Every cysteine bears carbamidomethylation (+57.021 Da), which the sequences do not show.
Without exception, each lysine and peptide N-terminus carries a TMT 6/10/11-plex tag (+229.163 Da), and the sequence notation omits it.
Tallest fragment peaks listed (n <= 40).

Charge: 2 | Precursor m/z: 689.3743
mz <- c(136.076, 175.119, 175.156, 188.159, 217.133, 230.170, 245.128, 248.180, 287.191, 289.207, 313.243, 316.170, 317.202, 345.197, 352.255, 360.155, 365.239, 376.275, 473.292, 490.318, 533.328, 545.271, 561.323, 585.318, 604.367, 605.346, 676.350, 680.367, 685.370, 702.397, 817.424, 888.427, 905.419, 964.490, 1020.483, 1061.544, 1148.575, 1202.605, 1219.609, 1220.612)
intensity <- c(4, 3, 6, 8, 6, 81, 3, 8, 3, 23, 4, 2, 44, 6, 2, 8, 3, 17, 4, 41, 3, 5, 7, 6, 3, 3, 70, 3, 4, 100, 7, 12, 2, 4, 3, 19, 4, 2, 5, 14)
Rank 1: SPFDPDNK
Confidence in the match: secure, 99%
PTMs: only the fixed ones
Formula: C56[13C]8H98N12[15N]2O19
Calculated monoisotopic mass: 1376.7342 Da
Error: -0.1 ppm
Explained intensity: 83%
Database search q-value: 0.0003
Source protein: Sarcosine dehydrogenase, mitochondrial (Sardh, Q99LB7)
Position in protein: 906-913
Protein's organism: Mus musculus
Observed mass: 1376.734 Da
Fragment assignments: {"702.397": "y4+", "230.170": "intact tag", "676.350": "b4+", "317.202": "b1+", "490.318": "y2+", "289.207": "a1+", "1061.544": "y7+", "376.275": "y1+", "888.427": "b6+", "360.155": "internal PFD", "561.323": "b3+", "817.424": "y5+", "217.133": "internal PF-CO", "473.292": "y2-NH3+", "685.370": "y4-NH3+", "964.490": "y6+", "245.128": "internal PF", "605.346": "y3+", "533.328": "a3+", "680.367": "parent-H2O++"}

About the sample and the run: The biological source of the sample is Mus musculus. Sample conditions: strain: C57BL/6J; genotype: wild type. The protease used was trypsin. MS/MS acquired on Orbitrap Fusion Lumos.